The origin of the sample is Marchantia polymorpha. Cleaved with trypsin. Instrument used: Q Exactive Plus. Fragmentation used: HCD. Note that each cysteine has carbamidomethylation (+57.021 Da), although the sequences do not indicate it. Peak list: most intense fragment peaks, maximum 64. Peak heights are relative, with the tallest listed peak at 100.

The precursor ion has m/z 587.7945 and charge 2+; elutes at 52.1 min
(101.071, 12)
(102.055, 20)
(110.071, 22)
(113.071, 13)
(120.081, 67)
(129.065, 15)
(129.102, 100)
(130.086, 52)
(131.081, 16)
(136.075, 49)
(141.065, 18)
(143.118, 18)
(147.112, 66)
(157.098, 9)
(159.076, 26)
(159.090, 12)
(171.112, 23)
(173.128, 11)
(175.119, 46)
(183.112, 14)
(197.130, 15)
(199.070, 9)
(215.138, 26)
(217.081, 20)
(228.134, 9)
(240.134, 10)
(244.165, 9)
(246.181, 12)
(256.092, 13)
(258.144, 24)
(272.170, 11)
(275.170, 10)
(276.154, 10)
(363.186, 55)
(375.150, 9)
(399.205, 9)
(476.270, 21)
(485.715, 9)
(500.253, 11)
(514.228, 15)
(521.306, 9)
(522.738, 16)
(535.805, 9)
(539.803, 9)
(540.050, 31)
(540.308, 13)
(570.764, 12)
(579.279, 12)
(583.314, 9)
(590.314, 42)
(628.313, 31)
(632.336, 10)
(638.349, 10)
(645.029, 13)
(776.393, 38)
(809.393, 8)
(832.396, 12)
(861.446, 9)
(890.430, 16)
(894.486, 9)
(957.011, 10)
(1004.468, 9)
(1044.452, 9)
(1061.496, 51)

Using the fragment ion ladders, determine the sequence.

Precursor record: m/z 587.7945 | charge 2+ | neutral mass 1173.574 Da.

Starting from water plus a proton (19.018), the y series reads from the C-terminus:
y1 147.112: +128.094 = K
y2 276.154: +129.042 = E
y3 363.186: +87.032 = S
y4 476.270: +113.084 = L/I
y5 590.314: +114.044 = N
y6 776.393: +186.079 = W
y7 890.430: +114.037 = N
y8 1004.468: +114.038 = N
y9 1061.496: +57.028 = G
Interval from the last y ion to the full peptide (MH+): 113.09 = L/I

Answer: the peptide is LGNNWNISEK, with calculated mass 1173.578 Da. The ladders do not distinguish L from I.

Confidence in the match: 99%
Annotation:
102.06 → immonium E
129.10 → y1-H2O
130.09 → y1-NH3
143.12 → a2
147.11 → y1
159.09 → immonium W
171.11 → b2
258.14 → y2-H2O
276.15 → y2
363.19 → y3
476.27 → y4
522.74 → y9-NH3^2+
579.28 → precursor-NH3^2+
590.31 → y5
776.39 → y6
890.43 → y7
1004.47 → y8
1061.50 → y9